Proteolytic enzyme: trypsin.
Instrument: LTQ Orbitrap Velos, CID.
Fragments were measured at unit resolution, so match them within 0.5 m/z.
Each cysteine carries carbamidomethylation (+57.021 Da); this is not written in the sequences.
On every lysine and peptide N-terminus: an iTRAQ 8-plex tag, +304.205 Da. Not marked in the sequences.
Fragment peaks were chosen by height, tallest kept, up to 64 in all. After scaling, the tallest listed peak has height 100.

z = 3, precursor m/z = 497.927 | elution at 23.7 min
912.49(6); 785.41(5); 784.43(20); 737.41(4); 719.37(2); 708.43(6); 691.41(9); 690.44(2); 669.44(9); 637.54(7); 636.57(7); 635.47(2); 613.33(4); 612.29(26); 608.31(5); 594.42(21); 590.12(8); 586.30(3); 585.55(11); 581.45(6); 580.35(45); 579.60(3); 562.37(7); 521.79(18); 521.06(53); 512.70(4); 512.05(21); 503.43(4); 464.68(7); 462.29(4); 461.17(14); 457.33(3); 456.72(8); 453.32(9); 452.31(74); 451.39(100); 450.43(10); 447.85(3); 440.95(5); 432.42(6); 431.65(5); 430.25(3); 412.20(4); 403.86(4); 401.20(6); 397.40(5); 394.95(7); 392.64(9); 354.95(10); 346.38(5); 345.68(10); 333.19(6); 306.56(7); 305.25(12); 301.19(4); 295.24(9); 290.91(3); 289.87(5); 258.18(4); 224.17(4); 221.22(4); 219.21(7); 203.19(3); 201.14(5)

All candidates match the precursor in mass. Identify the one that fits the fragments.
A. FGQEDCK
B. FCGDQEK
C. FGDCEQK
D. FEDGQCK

It's B: FCGDQEK.

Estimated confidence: 0.99
Interpreted peaks:
354.95: y3++
392.64: b4++
440.95: y5++
451.39: y1+
456.72: b5++
521.06: y6++
562.37: y2-H2O+
580.35: y2+
581.45: y2+ iso1
594.42: b2-H2O+
612.29: b2+
613.33: b2+ iso1
669.44: b3+
690.44: y3-H2O+
691.41: y3-NH3+
708.43: y3+
784.43: b4+
785.41: b4+ iso1
912.49: b5+